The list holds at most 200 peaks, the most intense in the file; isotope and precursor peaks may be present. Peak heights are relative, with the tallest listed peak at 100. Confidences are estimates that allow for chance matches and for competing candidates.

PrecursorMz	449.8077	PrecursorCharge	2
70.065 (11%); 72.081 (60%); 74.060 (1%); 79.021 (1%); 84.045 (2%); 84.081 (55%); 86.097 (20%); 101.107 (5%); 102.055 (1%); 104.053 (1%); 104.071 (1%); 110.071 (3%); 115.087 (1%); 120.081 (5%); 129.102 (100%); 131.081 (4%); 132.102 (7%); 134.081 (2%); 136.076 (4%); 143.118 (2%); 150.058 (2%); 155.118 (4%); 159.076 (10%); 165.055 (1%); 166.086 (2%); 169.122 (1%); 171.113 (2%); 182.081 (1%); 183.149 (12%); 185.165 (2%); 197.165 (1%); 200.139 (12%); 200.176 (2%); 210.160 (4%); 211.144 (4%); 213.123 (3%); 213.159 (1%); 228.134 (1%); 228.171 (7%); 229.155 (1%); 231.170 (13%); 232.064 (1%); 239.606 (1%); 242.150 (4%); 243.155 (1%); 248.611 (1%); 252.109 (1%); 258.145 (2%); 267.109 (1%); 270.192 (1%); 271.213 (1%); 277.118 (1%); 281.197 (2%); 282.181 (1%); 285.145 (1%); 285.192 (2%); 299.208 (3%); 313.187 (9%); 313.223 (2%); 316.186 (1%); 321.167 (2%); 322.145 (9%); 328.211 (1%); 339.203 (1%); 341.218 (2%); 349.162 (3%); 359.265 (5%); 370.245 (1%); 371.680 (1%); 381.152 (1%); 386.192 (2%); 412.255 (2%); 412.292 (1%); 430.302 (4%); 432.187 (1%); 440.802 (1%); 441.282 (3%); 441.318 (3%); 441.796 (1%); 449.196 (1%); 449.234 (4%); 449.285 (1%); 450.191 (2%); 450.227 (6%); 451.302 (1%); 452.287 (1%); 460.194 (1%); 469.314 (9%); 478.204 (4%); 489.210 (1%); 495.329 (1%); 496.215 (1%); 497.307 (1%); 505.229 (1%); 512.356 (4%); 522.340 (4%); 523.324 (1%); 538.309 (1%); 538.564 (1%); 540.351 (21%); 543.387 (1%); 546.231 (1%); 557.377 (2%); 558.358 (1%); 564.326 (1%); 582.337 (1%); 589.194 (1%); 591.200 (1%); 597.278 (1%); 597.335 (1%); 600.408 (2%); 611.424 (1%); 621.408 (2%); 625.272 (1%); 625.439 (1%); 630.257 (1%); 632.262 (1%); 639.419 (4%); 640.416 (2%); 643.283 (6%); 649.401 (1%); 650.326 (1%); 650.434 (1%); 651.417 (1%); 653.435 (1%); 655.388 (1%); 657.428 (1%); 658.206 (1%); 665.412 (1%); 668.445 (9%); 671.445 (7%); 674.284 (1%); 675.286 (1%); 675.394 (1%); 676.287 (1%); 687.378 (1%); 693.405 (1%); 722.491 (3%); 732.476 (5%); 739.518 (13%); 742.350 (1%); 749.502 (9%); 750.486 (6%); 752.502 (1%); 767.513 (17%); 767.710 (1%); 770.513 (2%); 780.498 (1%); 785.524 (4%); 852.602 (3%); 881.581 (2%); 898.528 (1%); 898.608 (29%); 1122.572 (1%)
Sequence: KVAGIAKVL - very high
Modified residues: none | Molecular formula: C42H79N11O10 | Precursor error: -0.3 ppm | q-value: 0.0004 | Protein match: Electron transfer flavoprotein subunit alpha, mitochondrial (ETFA, P13804) | Organism: Homo sapiens | Measured neutral mass: 897.601 Da | Order not shown by the fragments: none
What each peak is:
ion	m/z
imm. V	72.08
imm. K-NH3	84.08
imm. L/I	86.10
a1	101.11
y1	132.10
a2	200.18
b2-H2O	210.16
b2-NH3	211.14
y2-H2O	213.16
VAG internal	228.13
b2	228.17
y2	231.17
AGI internal	242.15
AGI internal M+1	243.16
a3	271.21
b3-H2O	281.20
b3-NH3	282.18
b3	299.21
AGIA internal	313.19
IAK internal	313.22
b4-NH3	339.20
VAGI internal	341.22
y3	359.27
GIAK internal	370.25
y4-H2O	412.29
y4	430.30
precursor-H2O++	440.80
a5	441.32
b5-NH3	452.29
b5	469.31
a6	512.36
b6-H2O	522.34
b6-NH3	523.32
b6	540.35
y5	543.39
y6	600.41
b7-H2O	650.43
b7-NH3	651.42
b7	668.45
y7	671.45
a8	739.52
b8-H2O	749.50
b8-NH3	750.49
b8	767.51
y8	770.51
precursor	898.61

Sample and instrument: Species in the dataset: Homo sapiens and Human immunodeficiency virus 1. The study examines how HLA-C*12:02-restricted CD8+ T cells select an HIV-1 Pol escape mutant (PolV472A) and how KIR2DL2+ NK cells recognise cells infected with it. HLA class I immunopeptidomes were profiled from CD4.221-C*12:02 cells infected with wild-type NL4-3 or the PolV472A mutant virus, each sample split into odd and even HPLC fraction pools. Sample conditions: strain: CD4.221-C*12:02; material: B lymphoblastoid cells; treatment: HIV-1 NL4-3 PolV472A infection; genotype: virus Pol V472A mutant; time: 3 days post infection; extract: HLA class I peptides (W6/32 immunoprecipitation); fraction: even fraction pool. The peptides were analyzed without enzymatic digestion. Acquisition instrument: Q Exactive HF.